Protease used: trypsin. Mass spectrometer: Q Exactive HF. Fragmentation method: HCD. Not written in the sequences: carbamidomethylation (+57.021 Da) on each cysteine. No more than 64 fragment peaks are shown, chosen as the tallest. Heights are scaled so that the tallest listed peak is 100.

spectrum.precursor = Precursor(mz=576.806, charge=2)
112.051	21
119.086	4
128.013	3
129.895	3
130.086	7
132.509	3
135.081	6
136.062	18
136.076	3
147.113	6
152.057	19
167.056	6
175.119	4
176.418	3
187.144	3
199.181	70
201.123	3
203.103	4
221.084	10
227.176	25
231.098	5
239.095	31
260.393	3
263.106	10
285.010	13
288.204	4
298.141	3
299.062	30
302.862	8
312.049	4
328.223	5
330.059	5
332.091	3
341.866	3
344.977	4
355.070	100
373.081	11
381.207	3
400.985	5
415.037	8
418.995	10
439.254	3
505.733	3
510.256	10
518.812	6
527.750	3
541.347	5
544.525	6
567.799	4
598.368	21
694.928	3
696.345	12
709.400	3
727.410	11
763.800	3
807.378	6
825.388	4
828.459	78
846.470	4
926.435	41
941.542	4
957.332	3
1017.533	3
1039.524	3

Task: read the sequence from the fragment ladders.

The 2+ precursor at m/z 576.806 corresponds to a neutral mass of 1151.597 Da.

Start at 19.018 (water plus a proton) and follow the y series from the C-terminus:
y1 175.119: +156.101 = R
y2 288.204: +113.085 = L/I
y(n) 696.345: +408.141 = a gap that this step does not resolve
y(n) 825.388: +129.043 = E
y(n) 926.435: +101.047 = T
y(n) 1039.524: +113.089 = L/I
Between the last y ion and the whole peptide (MH+): 113.08 = L/I

b series read N-terminus first; origin at a proton (1.007):
b2 227.176: +226.169 = a mass that would fit L/I + L/I
b3 328.223: +101.047 = T

From these steps alone: LLTE(408.141 Da)LR. Any L could be I.

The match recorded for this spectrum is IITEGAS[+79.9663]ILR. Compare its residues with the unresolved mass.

GAS[+79.9663]I weighs 408.141, for the gap of 408.141.
Calculated mass 1151.595 Da; observed 1151.597 Da.

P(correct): 0.99
Fragment annotation:
175.119 y1 +R
288.204 y2 +L
696.345 y6
825.388 y7 +E
926.435 y8 +T
1039.524 y9 +I
227.176 b2 +II
328.223 b3 +T
541.347 y5-H3PO4
598.368 y6-H3PO4
727.410 y7-H3PO4
807.378 y7-H2O
828.459 y8-H3PO4
941.542 y9-H3PO4
439.254 b4-H2O
199.181 a2
567.799 prec-H2O^2
203.103 int TE-CO
231.098 int TE